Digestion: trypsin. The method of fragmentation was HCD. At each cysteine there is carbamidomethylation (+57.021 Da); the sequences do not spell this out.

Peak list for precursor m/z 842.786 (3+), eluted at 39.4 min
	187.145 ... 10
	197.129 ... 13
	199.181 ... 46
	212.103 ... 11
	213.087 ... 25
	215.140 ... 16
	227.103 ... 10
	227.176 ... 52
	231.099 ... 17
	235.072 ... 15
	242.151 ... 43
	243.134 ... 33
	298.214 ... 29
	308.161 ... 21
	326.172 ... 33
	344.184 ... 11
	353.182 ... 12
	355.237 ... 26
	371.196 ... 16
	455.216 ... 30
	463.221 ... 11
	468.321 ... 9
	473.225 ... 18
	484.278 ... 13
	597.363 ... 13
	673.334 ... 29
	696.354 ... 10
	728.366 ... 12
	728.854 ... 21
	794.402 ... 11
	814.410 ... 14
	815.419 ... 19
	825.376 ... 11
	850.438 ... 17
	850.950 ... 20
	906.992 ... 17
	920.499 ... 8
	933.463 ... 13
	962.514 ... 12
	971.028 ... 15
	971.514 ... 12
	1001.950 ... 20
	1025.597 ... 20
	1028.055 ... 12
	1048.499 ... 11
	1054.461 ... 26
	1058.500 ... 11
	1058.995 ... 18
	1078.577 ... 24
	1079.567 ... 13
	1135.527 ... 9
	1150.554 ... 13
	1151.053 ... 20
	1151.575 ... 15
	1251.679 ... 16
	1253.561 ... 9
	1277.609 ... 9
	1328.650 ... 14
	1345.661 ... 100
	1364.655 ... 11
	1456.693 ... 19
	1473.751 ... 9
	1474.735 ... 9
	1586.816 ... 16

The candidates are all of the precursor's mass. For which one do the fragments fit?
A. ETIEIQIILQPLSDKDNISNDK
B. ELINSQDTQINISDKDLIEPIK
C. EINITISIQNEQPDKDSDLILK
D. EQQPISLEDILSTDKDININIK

A, sequence ETIEIQIILQPLSDKDNISNDK.

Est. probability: 99%
Explained peaks:
b2-H2O	213.087
b2	231.099
b3-H2O	326.172
b3	344.184
internal EIQ-H2O	353.182
internal IQI	355.237
internal EIQ	371.196
b4-H2O	455.216
y4	463.221
internal IQII	468.321
b4	473.225
internal IEIQ	484.278
y12^2+	673.334
b6-H2O	696.354
y13-H2O^2+	728.366
y13-NH3^2+	728.854
y15^2+	850.438
y16^2+	906.992
y8	933.463
y17-NH3^2+	962.514
y17^2+	971.028
y9	1048.499
y10	1135.527
y12-NH3	1328.650
y12	1345.661
y13-NH3	1456.693
y14	1586.816